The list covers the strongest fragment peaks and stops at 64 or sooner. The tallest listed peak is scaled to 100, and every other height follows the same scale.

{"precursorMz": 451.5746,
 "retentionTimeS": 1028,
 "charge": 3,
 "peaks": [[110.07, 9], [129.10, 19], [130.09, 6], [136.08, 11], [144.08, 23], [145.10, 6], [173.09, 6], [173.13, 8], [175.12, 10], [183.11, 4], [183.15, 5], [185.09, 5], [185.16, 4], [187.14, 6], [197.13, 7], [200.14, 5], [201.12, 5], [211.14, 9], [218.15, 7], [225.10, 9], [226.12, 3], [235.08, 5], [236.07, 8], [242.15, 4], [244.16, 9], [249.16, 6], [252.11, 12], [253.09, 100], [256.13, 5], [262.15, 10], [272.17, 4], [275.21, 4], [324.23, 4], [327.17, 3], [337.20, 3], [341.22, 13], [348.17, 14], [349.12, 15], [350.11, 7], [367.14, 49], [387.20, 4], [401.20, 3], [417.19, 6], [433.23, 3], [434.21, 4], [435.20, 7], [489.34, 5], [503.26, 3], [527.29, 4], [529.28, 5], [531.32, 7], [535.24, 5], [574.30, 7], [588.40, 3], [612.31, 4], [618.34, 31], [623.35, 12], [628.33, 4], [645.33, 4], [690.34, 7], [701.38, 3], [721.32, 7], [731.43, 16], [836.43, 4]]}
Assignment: TSAENDFVTIKK (90%)
PTMs: none
Chemical formula: C59H97N15O21
Monoisotopic mass: 1351.6983 Da
Precursor mass error: +2.7 ppm
Intensity explained: 7%
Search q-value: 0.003
Protein's organism: Mus musculus
Neutral mass: 1351.702 Da
Stretches of unproven order: T1-F7, T9-I10
Ion assignments: 129.10 y1-H2O | 574.30 y10-NH3++ | 130.09 y1-NH3 | 489.34 y4 | 275.21 y2 | 588.40 y5

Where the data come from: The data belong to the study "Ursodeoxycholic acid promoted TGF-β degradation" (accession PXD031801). The sample material stems from Mus musculus. Digestion of the proteins employed trypsin. Recorded with HCD fragmentation (instrument: Orbitrap Fusion Lumos).